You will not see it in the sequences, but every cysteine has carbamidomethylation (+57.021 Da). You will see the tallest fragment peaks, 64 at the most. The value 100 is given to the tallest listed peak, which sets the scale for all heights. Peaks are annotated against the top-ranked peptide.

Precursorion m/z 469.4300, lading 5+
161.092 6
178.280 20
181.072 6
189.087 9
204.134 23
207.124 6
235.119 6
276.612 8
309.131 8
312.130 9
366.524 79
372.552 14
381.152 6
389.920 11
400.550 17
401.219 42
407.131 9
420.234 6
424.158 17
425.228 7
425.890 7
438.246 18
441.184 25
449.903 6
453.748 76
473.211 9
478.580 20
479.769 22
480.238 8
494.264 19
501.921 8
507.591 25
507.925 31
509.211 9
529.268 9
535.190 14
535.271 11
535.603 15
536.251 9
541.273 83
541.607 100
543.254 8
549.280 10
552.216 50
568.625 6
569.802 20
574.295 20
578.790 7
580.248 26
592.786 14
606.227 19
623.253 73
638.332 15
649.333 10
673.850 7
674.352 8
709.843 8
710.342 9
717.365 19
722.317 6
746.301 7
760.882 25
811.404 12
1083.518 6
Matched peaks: 204.13 -> y2, 438.25 -> y4, 569.80 -> y11(2+), 638.33 -> y12(2+), 425.89 -> y12(3+), 673.85 -> y13(2+), 717.37 -> y14(2+), 478.58 -> y14(3+), 760.88 -> y15(2+), 507.59 -> y15(3+), 811.40 -> y16(2+), 541.27 -> y16(3+), 574.30 -> y17(3+), 181.07 -> b1, 309.13 -> b2, 424.16 -> b3, 552.22 -> b4, 276.61 -> b4(2+), 623.25 -> b5, 312.13 -> b5(2+), 722.32 -> b6, 420.23 -> y4-H2O, 407.13 -> b3-NH3, 535.19 -> b4-NH3, 606.23 -> b5-NH3, 161.09 -> int(TS-CO), 189.09 -> int(TS), 207.12 -> int(PH-CO), 235.12 -> int(PH), 507.93 -> y15(3+) iso1, 541.61 -> y16(3+) iso1, 674.35 -> y13(2+) iso1
What it could be:
1) [Carbamyl]-HQDQAVTSSAHHRGGHGVPHGK, 90%
PTMs: carbamylation on the N-terminus; Theoretical neutral mass: 2342.1125 Da; Error: +0.5 ppm; Share of listed intensity explained: 56%; Bond coverage: 13 of 21; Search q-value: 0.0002; Organism: Homo sapiens; Measured neutral mass: 2342.114 Da; Order taken from the database: H12-V18, P19-H20, G21-K22

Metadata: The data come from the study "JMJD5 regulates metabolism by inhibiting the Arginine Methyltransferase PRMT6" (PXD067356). Species listed for the study: Homo sapiens and Mus musculus. Sample conditions: genotype: JMJD5 wild type. Protease used: trypsin. Spectra from Orbitrap Fusion Lumos, fragmentation method HCD.